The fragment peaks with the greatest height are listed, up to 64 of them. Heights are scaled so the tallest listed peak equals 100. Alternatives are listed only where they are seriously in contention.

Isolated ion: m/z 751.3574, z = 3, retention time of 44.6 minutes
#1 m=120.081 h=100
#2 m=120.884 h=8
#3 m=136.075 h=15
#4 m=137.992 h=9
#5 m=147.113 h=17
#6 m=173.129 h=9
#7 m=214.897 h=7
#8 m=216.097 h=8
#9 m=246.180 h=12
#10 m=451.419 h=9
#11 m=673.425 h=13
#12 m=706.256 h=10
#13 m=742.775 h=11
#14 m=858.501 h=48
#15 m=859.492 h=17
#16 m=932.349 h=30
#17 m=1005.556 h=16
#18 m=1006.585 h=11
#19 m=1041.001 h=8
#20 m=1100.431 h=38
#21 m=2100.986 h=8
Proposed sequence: SDGYEHQDPAFFGQNSLLVK, probable, 90%
Formula: C101H146N26O33
Error: -1.9 ppm
Explained intensity: 72%
Cleavages seen: 7 of 19
Protein: Sucrase-isomaltase, intestinal (SI, P14410)
Location: 664-683
Organism: Homo sapiens
Precursor neutral mass: 2251.050 Da
Residues the ladder does not order: S1-D8, P9-A10, G13-Q14, N15-L18
Peak annotations: {"120.081": "immonium F", "136.075": "immonium Y", "147.113": "y1", "246.180": "y2", "673.425": "y6", "858.501": "y8", "932.349": "b8", "1005.556": "y9", "1100.431": "b10"}

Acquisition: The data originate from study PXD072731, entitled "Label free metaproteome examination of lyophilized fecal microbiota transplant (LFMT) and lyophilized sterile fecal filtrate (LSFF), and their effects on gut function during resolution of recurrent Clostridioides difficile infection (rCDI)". The sample was obtained from Homo sapiens. Proteolysis: trypsin. Instrument used: Orbitrap Exploris 480. Fragmentation used: HCD.